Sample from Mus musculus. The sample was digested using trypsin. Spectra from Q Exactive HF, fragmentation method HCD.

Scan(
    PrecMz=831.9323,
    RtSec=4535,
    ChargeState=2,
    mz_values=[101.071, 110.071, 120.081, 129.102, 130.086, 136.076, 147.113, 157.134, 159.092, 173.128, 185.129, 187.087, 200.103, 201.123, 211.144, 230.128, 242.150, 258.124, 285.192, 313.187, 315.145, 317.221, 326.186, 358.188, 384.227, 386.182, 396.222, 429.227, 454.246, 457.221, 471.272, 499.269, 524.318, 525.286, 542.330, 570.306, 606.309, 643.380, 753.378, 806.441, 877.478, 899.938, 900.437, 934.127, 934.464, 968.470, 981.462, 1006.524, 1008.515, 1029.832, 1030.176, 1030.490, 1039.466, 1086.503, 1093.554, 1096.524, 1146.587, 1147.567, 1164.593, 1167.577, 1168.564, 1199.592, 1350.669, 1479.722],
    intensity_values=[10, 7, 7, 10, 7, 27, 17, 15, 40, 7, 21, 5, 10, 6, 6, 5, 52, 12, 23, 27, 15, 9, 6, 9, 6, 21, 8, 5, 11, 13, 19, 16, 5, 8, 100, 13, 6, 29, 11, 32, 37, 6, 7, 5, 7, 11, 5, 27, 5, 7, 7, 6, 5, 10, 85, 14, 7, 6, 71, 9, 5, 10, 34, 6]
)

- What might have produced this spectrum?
  LAGAWASEAYTPQGLK (high)

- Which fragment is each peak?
  y1 147.113
y3 317.221
y5 542.330
y6 643.380
y7 806.441
y8 877.478
y9 1006.524
y10 1093.554
y11 1164.593
y12 1350.669
b2 185.129
b3 242.150
b4 313.187
b5 499.269
b6 570.306
y1-H2O 129.102
y1-NH3 130.086
y11-H2O 1146.587
y11-NH3 1147.567
a2 157.134
a4 285.192
a5 471.272
internal AGA 200.103
internal AW-CO 230.128
internal AW 258.124
internal GAW 315.145
internal AGAW 386.182
internal PQGL 396.222
imm(Q) 101.071
imm(Y) 136.076
imm(W) 159.092

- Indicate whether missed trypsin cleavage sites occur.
  None.